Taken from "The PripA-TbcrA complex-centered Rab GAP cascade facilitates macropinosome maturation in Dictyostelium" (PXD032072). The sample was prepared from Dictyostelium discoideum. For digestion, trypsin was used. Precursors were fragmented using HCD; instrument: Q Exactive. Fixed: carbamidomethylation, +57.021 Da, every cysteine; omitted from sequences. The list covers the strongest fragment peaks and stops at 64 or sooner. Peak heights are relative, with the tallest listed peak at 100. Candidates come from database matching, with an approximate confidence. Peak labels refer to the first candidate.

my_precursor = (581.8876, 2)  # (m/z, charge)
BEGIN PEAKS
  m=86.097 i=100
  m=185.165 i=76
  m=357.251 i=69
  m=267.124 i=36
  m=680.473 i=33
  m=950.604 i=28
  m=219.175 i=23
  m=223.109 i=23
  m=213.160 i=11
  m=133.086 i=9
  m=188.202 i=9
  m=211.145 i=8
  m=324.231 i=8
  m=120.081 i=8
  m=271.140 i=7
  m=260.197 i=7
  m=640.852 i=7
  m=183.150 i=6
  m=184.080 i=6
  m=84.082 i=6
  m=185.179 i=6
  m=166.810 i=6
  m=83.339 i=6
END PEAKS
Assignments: y2 +LK = 260.20, y3 +P = 357.25, y6 +PIL = 680.47, y9 +GNV = 950.60, b2 +LV = 213.16, a2 = 185.17, PI-CO internal = 183.15, PI internal = 211.15, VGN internal = 271.14, PIL internal = 324.23, imm. K-NH3 = 84.08, imm. L/I = 86.10
ID: LVGNVPILPLK
Estimated confidence: 90%
Modifications: none; Theoretical neutral mass: 1161.7485 Da; Source protein: Actin-related protein 2/3 complex subunit 3 (arcC, O96624); Position in protein: 16-26; Organism: Dictyostelium discoideum; Precursor neutral mass: 1161.761 Da; Residues whose order the peaks leave open: L1-V2, G3-V5, P6-L8, L10-K11